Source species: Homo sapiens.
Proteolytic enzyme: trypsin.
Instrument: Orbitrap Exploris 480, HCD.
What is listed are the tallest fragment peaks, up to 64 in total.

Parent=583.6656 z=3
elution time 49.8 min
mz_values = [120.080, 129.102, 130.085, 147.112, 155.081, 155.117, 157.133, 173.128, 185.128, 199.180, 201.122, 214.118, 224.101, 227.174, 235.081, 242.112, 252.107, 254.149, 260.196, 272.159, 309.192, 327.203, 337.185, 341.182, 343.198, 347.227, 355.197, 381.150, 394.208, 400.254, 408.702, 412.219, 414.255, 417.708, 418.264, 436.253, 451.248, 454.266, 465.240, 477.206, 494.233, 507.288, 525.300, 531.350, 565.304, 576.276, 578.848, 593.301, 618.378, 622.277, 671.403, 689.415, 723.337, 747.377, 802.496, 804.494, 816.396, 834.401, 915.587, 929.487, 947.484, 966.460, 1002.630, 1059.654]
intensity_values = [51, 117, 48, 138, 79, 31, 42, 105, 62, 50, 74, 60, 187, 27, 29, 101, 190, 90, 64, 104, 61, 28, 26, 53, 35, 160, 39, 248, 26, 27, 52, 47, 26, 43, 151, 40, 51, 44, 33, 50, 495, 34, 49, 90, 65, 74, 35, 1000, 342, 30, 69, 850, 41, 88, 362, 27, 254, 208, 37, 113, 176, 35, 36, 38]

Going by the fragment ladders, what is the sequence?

For the precursor at m/z 583.6656 in charge state 3+, the neutral mass is 1747.975 Da.

y ladder as read from the C-terminus, with water plus a proton (19.018) as the base:
y1 147.112: +128.094 = K
y2 260.196: +113.084 = L/I
y3 347.227: +87.031 = S
y4 418.264: +71.037 = A
y5 531.350: +113.086 = L/I
y6 618.378: +87.028 = S
y7 689.415: +71.037 = A
y8 802.496: +113.081 = L/I
y9 915.587: +113.091 = L/I
Step from the last y ion to MH+: 833.40 = a stretch of undetermined residues

From the N-terminus, the b series, with one proton (1.007) as its origin:
b2 252.107: +251.100 = a gap (could be H + N, in either order)
b3 381.150: +129.043 = E
b4 494.233: +113.083 = L/I
b5 593.301: +99.068 = V
b7 747.377: +154.076 = a gap (could be G + P, in either order)
b8 834.401: +87.024 = S
b9 947.484: +113.083 = L/I

What the steps support is [gap 251.100]ELV[gap 154.076]SLLASLASLK; they leave the rest open. L = Leu or Ile.

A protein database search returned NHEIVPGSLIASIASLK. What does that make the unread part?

251.100: NH, 251.102 by calculation
154.076: PG, 154.074 by calculation
The peptide's calculated mass is 1747.983 Da.

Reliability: 0.99
Assignments: 147.112: y1, 260.196: y2, 347.227: y3, 418.264: y4, 531.350: y5, 618.378: y6, 689.415: y7, 802.496: y8, 915.587: y9, 578.848: y12(2+), 252.107: b2, 381.150: b3, 494.233: b4, 593.301: b5, 747.377: b7, 834.401: b8, 417.708: b8(2+), 947.484: b9, 129.102: y1-H2O, 130.085: y1-NH3, 400.254: y4-H2O, 201.122: y4-NH3(2+), 671.403: y7-H2O, 235.081: b2-NH3, 477.206: b4-NH3, 576.276: b5-NH3, 816.396: b8-H2O, 408.702: b8-H2O(2+), 929.487: b9-H2O, 465.240: b9-H2O(2+), 565.304: a5, 155.081: PG internal, 157.133: IA-CO internal, 185.128: IA internal, 199.180: LI-CO internal, 224.101: PGS-H2O internal, 227.174: LI internal, 242.112: PGS internal, 254.149: VPG internal, 272.159: IAS internal, 341.182: VPGS internal, 343.198: ASIA internal, 355.197: PGSL internal